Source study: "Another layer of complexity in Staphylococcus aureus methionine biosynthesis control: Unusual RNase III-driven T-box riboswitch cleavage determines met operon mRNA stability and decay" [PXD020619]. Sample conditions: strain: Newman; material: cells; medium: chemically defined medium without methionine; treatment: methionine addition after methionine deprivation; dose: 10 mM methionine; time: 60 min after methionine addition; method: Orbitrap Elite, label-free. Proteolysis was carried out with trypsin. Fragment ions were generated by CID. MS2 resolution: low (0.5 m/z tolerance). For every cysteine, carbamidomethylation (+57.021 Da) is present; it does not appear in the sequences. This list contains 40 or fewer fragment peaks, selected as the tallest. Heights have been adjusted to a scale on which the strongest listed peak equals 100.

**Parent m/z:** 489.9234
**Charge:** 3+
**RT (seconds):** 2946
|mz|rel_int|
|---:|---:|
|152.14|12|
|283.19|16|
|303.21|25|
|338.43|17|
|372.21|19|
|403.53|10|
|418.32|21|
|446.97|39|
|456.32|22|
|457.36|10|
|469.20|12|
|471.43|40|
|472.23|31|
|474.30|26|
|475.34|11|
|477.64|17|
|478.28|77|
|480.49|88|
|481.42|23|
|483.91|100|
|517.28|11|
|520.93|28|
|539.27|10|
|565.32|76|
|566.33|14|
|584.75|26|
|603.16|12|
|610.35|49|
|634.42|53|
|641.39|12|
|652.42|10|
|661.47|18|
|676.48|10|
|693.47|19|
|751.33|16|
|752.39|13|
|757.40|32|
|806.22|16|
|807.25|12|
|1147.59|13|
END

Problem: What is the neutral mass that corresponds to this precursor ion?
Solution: That works out to 1466.748 Da: (m/z − 1.00728) × 3.

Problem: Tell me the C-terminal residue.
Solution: It is lysine (K).

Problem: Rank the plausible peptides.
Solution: EGIKEAFQFDRK
Posterior probability: 99%

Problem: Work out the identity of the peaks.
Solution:
- prec-H2O 3+, 483.91
- y(4), 565.32
- b(6)-H2O, 610.35
- y(11) 3+, 446.97
- b(7)-H2O, 757.40
- y(8) 2+, 520.93
- y(9) 2+, 584.75
- y(2), 303.21
- y(7) 2+, 456.32
- y(3), 418.32
- y(5), 693.47
- y(4) 2+ or b(3)-NH3, 283.19
- y(4) 13C, 566.33
- b(10)-H2O, 1147.59
- y(2) 2+, 152.14
- y(10) 2+, 641.39
- b(5)-H2O, 539.27
- y(5)-NH3, 676.48
- b(11)-H2O 2+, 652.42

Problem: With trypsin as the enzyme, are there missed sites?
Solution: 2, after K4 and R11.

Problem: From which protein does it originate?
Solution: D-alanine--D-alanine ligase (ddl, A6QIS7), residues 198 to 209.